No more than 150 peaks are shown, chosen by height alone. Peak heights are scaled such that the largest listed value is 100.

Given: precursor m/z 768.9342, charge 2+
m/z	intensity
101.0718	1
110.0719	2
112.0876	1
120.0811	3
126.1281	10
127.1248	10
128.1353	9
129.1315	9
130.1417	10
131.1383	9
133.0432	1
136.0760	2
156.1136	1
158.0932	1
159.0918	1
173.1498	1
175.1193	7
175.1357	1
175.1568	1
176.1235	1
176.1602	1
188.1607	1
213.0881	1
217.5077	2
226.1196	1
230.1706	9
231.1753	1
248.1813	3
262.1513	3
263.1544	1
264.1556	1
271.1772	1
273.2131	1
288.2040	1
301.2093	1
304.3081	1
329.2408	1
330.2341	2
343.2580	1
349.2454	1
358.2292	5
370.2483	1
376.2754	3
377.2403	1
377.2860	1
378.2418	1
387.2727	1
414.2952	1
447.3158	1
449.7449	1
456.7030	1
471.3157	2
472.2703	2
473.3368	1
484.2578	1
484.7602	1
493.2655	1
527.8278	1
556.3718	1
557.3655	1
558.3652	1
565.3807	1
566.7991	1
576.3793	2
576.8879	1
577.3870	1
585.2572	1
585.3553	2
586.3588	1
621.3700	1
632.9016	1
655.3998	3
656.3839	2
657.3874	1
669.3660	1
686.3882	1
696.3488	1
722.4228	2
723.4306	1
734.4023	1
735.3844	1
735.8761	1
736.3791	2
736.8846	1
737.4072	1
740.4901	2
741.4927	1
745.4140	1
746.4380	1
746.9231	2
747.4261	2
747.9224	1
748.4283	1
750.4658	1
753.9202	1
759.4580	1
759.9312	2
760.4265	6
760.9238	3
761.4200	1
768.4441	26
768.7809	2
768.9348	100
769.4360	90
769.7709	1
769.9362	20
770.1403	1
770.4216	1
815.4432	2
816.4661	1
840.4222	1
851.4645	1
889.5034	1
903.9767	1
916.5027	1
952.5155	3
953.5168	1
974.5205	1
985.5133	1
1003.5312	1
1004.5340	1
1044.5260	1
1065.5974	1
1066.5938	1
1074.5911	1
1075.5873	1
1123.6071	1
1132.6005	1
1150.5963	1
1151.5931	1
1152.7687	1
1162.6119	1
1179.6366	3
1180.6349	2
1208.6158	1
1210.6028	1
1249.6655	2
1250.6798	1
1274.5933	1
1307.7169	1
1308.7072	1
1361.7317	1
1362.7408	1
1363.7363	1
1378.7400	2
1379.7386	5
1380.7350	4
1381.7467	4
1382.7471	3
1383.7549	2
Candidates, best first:
- [+229.1629]-QNITETSFVLR - very strong, 99%
Modified residues: a TMT 6/10/11-plex tag on the N-terminus | Calculated mass: 1535.8510 Da | Mass error: +1.8 ppm | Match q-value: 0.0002 | Taxon: Rattus norvegicus | Stretches of unproven order: none
Peak identities:
175.1193: y(1)
288.2040: y(2)
387.2727: y(3)
621.3700: y(5)
722.4228: y(6)
851.4645: y(7)
952.5155: y(8)
1065.5974: y(9)
1179.6366: y(10)
358.2292: b(1)
472.2703: b(2)
585.3553: b(3)
815.4432: b(5)
916.5027: b(6)
1003.5312: b(7)
1150.5963: b(8)
1249.6655: b(9)
1362.7408: b(10)
158.0932: y(1)-NH3
271.1772: y(2)-NH3
370.2483: y(3)-NH3
1162.6119: y(10)-NH3
985.5133: b(7)-H2O
1132.6005: b(8)-H2O
330.2341: a(1)
557.3655: a(3)
759.9312: parent-H2O++
760.4265: parent-NH3++
768.9348: parent++
101.0718: imm. Q
112.0876: imm. R-NH3
120.0811: imm. F
230.1706: intact tag
126.1281: tag reporter
127.1248: tag reporter
128.1353: tag reporter
129.1315: tag reporter
130.1417: tag reporter
131.1383: tag reporter
176.1235: y(1) isotope
231.1753: intact tag isotope
558.3652: a(3) isotope
586.3588: b(3) isotope
723.4306: y(6) isotope
760.9238: parent-NH3++ isotope
761.4200: parent-NH3++ 2nd isotope
769.4360: parent++ isotope
769.9362: parent++ 2nd isotope
953.5168: y(8) isotope
1004.5340: b(7) isotope
1066.5938: y(9) isotope
1151.5931: b(8) isotope
1180.6349: y(10) isotope
1250.6798: b(9) isotope
1363.7363: b(10) isotope

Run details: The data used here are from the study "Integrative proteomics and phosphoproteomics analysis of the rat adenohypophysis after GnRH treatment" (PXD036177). Organism(s): Rattus norvegicus. Sample conditions: material: adenohypophysis; multiplexed conditions: negative control and GnRH (gonadorelin) treated. Digestion was done with trypsin. Setup: Q Exactive HF, HCD.